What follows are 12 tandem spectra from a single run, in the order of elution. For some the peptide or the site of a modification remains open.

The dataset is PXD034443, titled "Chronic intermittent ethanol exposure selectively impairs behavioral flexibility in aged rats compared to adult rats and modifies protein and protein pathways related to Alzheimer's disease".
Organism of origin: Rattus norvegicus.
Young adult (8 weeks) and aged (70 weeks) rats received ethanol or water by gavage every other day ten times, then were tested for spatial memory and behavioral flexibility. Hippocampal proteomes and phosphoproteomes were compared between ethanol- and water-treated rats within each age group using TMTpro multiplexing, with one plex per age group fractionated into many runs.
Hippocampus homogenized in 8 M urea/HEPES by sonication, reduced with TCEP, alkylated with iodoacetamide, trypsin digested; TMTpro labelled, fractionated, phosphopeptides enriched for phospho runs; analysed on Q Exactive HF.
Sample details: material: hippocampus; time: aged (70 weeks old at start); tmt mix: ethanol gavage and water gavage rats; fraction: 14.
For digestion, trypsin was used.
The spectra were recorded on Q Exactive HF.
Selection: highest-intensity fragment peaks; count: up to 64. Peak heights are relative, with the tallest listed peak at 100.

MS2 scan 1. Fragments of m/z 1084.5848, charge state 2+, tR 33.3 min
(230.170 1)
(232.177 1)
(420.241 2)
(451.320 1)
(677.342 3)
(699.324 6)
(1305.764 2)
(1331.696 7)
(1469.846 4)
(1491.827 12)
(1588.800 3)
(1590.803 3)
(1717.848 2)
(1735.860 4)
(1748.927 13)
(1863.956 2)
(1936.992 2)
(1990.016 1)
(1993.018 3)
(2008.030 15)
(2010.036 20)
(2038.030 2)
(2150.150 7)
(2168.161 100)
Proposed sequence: (+304.21)-DAADGEAK(+304.21)AEEK(+304.21) plus a sodium ion in place of a proton (+21.982 Da), site not determined
Confidence: 0.40
Other contenders: none in contention
Fragment matches:
ion	m/z
b1	420.24
y1	451.32
b4	677.34
y8	1491.83
b10	1588.80
b11	1717.85
y11	1748.93
p	2168.16

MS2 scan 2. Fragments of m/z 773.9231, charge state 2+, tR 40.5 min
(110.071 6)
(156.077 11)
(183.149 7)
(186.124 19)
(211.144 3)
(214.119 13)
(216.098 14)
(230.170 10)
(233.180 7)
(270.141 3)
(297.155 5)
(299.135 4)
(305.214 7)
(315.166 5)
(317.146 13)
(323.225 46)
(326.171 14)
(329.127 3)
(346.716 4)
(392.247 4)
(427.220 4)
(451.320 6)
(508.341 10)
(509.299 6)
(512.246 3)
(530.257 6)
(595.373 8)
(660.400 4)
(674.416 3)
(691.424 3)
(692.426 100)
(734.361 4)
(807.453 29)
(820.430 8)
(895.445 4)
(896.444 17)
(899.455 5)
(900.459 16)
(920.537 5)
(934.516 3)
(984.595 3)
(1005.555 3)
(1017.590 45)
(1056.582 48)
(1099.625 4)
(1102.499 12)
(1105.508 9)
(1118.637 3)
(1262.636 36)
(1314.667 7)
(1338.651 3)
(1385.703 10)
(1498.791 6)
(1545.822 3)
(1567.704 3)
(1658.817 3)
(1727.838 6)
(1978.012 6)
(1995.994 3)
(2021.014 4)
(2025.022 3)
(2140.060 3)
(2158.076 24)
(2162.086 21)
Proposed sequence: NVTNTPIDPSGK(+304.21)
Confidence: 0.99
Other contenders: none in contention
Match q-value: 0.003
Fragment matches:
ion	m/z
a2	186.12
b2	214.12
b3-H2O	297.16
TNT-H2O internal	299.14
cleaved tag	305.21
b3	315.17
TNT internal	317.15
PID internal	326.17
TPID internal	427.22
y1	451.32
y2	508.34
y7 2+	509.30
b5-H2O	512.25
b5	530.26
y3	595.37
y4-H2O	674.42
y4	692.43
y5	807.45
y6	920.54
y7	1017.59
y8	1118.64

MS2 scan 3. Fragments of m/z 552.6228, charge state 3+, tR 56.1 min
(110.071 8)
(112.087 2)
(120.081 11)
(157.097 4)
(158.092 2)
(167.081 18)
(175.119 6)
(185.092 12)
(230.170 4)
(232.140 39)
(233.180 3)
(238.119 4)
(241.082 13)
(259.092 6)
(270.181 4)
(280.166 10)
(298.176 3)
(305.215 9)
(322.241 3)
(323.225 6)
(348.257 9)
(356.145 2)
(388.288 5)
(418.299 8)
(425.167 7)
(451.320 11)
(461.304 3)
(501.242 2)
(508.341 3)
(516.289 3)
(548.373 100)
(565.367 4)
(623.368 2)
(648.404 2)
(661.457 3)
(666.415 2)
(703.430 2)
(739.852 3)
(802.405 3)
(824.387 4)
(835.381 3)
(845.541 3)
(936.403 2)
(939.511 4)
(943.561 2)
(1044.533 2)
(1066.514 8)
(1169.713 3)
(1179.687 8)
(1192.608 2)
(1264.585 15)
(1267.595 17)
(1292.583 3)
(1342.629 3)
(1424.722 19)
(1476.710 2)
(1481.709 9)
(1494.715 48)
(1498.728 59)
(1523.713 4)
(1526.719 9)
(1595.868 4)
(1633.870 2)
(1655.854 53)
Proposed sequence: (+304.21)-GVEIETISPGDGR and a sodium ion in place of a proton (+21.982 Da), position not fixed by the fragments
Confidence: 0.40
Other contenders: none in contention
Fragment matches:
ion	m/z
immonium R-NH3	112.09
y1-NH3	158.09
y1	175.12
y2	232.14
cleaved tag	305.22
b2	461.30
y5	501.24
b4	703.43
y8	802.41
y9-NH3	936.40
y10	1066.51
b11	1424.72
p	1655.85

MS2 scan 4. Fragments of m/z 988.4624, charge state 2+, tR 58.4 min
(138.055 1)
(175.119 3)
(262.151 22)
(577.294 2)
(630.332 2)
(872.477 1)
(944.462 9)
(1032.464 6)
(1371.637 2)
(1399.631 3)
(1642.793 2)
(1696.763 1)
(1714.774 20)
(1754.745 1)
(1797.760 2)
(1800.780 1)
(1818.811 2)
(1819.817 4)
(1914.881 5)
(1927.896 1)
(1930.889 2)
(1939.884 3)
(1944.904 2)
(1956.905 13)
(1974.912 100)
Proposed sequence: (+304.21)-STGLGSDYYELSDSR and a sodium ion in place of a proton (+21.982 Da), position not fixed by the fragments
Confidence: 0.40
Other contenders: none in contention
Fragment matches:
ion	m/z
y1	175.12
y2	262.15
y5	577.29
b7	944.46
y8	1032.46
a10	1371.64
b10	1399.63
b13-H2O	1696.76
b13	1714.77

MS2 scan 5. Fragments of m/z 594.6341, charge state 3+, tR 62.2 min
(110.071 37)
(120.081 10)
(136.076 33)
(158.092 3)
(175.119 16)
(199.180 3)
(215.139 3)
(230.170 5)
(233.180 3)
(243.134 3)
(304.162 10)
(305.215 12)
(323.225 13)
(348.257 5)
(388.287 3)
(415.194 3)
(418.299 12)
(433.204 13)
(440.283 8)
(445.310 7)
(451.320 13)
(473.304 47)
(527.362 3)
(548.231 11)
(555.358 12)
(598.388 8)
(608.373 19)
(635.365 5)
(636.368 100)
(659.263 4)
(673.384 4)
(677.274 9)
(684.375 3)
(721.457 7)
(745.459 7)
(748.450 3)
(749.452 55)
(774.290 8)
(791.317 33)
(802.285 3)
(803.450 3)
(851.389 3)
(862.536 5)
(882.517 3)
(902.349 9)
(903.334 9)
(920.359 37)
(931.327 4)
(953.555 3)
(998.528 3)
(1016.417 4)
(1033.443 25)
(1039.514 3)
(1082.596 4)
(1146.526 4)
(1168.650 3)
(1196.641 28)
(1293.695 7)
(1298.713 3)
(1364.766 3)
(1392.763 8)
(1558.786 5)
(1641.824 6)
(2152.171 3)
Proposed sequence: (+304.21)-PAYLLENEDEER
Confidence: 0.99
Other contenders: none in contention
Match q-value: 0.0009
Fragment matches:
ion	m/z
immonium Y	136.08
y1-NH3	158.09
y1	175.12
LE-CO internal	215.14
LE internal	243.13
y2	304.16
cleaved tag	305.22
y3-H2O	415.19
y3	433.20
a2	445.31
b2	473.30
y4	548.23
a3	608.37
b3	636.37
y5-H2O	659.26
y5	677.27
a4	721.46
b4	749.45
y6-NH3	774.29
y6	791.32
b5	862.54
y7-H2O	902.35
y7-NH3	903.33
y7	920.36
y8-NH3	1016.42
y8	1033.44
y9	1146.53

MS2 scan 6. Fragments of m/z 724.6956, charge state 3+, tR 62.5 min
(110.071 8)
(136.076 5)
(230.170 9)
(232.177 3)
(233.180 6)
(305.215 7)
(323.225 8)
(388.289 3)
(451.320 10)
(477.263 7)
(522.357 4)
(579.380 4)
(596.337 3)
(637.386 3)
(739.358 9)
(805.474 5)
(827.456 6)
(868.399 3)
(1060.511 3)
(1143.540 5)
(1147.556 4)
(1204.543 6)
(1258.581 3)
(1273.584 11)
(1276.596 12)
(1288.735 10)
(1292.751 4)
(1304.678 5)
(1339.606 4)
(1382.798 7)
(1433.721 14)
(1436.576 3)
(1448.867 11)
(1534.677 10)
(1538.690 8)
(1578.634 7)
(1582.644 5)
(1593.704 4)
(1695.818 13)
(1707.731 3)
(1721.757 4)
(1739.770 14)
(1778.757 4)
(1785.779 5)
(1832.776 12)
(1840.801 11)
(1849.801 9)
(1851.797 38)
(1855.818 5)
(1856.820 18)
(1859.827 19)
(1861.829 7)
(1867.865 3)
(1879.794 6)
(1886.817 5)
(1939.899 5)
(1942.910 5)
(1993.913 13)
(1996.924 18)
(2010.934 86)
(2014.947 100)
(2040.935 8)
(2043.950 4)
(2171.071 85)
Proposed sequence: (+304.21)-GDFDESLNYPEQK(+304.21) and a sodium ion in place of a proton (+21.982 Da), position not fixed by the fragments
Confidence: 0.35
Other contenders: none in contention
Fragment matches:
ion	m/z
immonium Y	136.08
cleaved tag	305.22
y1	451.32
b2	477.26
y2	579.38
a3	596.34
b4	739.36
y4	827.46
b5	868.40
y8	1304.68
y9	1433.72
b11	1593.70
y11	1695.82
b12	1721.76

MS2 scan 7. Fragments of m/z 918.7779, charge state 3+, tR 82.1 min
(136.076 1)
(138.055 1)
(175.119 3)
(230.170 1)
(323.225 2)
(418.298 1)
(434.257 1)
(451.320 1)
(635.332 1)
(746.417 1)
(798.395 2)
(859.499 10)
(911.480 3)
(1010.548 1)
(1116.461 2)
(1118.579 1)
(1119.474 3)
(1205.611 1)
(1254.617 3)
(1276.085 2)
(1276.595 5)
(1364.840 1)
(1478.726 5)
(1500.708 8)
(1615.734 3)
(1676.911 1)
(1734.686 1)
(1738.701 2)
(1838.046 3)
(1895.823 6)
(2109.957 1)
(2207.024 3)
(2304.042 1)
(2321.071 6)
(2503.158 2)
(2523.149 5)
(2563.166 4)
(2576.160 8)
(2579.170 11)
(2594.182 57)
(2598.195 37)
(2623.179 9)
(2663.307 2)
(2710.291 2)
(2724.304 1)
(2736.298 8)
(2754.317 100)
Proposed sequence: (+304.21)-ENSYIVEDIC(+57.02)SGSDLTVINSGR + a sodium ion in place of a proton (+21.982 Da) (site open)
Confidence: 0.90
Other contenders: none in contention
Fragment matches:
ion	m/z
immonium Y	136.08
y1	175.12
b1	434.26
b3	635.33
y7	746.42
b4	798.40
y8	859.50
b5	911.48
b6	1010.55
y11	1118.58
y12	1205.61
b8	1276.60
y14	1478.73
y15	1615.73
b14	1895.82
b16	2109.96
y20	2207.02
y21-NH3	2304.04
y21	2321.07
b21-NH3	2563.17
p	2754.32

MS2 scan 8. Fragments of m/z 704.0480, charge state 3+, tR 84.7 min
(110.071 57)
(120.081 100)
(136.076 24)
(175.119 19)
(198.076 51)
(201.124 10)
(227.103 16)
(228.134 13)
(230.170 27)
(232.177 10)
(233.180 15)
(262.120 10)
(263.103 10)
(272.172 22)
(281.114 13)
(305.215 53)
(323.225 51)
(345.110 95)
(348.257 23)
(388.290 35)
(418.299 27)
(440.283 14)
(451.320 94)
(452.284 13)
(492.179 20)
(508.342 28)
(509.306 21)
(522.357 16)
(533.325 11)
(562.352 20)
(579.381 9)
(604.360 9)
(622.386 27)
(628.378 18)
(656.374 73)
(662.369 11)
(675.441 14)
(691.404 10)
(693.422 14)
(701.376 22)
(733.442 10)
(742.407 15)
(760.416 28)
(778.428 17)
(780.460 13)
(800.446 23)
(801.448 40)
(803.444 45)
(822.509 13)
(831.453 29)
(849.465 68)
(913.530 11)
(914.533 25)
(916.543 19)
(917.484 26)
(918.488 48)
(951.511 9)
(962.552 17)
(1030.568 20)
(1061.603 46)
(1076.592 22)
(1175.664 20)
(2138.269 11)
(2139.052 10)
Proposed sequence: (+304.21)-FGFFNLQEENQK(+304.21) isolated at M+1
Confidence: 0.99
Other contenders: none in contention
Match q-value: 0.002
Fragment matches:
ion	m/z
immonium F	120.08
cleaved tag	305.22
y1	451.32
b1	452.28
b2	509.31
y2-NH3	562.35
y2	579.38
a3	628.38
b3	656.37
y3	693.42
b4	803.44
b5	917.48
b5 M+1	918.49
y5	951.51
b6	1030.57

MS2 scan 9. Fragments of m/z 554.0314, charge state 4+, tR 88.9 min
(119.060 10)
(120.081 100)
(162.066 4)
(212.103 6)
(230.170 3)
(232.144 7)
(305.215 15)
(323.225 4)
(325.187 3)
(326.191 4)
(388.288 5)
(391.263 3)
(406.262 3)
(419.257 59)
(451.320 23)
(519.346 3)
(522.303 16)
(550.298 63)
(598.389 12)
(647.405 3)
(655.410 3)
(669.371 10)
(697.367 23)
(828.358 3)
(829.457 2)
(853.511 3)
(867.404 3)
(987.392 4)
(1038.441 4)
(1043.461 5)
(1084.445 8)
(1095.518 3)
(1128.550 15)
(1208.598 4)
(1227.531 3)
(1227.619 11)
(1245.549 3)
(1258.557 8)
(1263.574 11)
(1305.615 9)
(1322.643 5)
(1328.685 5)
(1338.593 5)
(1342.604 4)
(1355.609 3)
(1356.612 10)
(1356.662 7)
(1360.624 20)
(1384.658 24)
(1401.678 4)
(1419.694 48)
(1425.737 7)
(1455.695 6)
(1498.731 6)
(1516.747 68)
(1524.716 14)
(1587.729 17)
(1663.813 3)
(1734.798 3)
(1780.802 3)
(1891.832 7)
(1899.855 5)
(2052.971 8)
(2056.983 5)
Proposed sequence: (+304.21)-NMFPPNLVEAC(+57.02)FK(+304.21) plus a calcium ion in place of two protons (+37.947 Da), site not determined
Confidence: 0.90
Other contenders: none in contention
Fragment matches:
ion	m/z
immonium F	120.08
PN internal	212.10
cleaved tag	305.22
PNL internal	325.19
a1	391.26
b1	419.26
y1	451.32
a2	522.30
b2	550.30
y2	598.39
a3	669.37
b3	697.37
y4	829.46
y6	1095.52
y7	1208.60
y8-NH3	1305.62
y8	1322.64
a9	1356.66
b9	1384.66
y9-H2O	1401.68
y9	1419.69
b10	1455.70
y10-H2O	1498.73
y10	1516.75
y11	1663.81

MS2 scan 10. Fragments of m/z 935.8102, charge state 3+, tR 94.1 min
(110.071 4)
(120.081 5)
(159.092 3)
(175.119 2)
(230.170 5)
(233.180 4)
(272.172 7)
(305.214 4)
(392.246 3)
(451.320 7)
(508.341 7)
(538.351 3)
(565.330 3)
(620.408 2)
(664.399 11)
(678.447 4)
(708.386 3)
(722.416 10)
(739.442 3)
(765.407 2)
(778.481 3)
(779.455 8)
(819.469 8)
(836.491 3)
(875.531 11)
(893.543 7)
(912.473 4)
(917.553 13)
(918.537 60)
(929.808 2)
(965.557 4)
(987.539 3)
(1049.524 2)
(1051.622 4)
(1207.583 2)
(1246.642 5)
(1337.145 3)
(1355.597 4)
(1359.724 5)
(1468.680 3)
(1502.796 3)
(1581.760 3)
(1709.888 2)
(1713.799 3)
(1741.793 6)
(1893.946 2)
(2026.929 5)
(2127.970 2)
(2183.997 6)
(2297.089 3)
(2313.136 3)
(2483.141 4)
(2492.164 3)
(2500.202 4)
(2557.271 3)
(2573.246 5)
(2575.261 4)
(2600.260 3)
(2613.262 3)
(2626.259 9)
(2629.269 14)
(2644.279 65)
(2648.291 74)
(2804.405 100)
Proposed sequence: unidentified

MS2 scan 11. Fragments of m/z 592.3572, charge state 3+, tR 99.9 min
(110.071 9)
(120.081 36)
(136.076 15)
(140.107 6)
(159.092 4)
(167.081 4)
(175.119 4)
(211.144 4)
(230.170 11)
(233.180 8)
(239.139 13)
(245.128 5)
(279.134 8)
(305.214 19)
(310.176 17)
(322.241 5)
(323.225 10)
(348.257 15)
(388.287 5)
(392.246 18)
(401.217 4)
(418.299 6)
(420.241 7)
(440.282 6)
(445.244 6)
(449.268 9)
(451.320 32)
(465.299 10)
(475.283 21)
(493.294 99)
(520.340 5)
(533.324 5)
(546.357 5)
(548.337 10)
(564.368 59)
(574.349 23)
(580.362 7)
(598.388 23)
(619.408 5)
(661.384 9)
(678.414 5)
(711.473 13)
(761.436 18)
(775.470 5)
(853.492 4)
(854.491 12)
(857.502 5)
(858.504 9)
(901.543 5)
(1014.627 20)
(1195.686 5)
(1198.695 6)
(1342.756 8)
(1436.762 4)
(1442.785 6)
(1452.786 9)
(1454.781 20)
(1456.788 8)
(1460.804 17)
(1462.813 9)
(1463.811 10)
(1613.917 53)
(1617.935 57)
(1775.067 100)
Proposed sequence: no confident match

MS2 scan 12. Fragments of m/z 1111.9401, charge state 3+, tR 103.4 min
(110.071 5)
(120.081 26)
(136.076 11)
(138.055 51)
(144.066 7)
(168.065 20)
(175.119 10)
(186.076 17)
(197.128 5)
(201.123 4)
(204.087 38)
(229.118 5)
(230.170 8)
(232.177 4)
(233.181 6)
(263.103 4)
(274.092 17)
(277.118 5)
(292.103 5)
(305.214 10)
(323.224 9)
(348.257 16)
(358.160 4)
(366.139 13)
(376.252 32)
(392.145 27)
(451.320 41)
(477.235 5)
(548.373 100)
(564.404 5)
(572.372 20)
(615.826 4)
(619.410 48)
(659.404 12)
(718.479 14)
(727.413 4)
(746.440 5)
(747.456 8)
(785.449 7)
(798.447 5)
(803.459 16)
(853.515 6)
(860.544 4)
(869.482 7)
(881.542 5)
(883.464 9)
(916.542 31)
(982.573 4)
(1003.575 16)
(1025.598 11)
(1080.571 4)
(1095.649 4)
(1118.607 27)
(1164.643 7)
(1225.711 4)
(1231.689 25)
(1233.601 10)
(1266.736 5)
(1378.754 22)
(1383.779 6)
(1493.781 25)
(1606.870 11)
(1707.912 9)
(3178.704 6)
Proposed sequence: (+304.21)-APVSSGLSDLFDLTSGVGTLSGSYVAPK(+304.21)
Confidence: 0.99
Other contenders: none in contention
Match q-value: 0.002
Fragment matches:
ion	m/z
immonium F	120.08
immonium Y	136.08
PV internal	197.13
LS internal	201.12
DL internal	229.12
FD internal	263.10
cleaved tag	305.21
a1	348.26
b1	376.25
y1	451.32
FDLT internal	477.24
y2	548.37
b3	572.37
y3	619.41
b4	659.40
y4	718.48
b5	746.44
b6-H2O	785.45
b6	803.46
y5	881.54
b7	916.54
b8	1003.58
y7	1025.60
b9	1118.61
y9	1225.71
b10	1231.69
b11	1378.75
y11	1383.78
b12	1493.78
b13	1606.87
b14	1707.91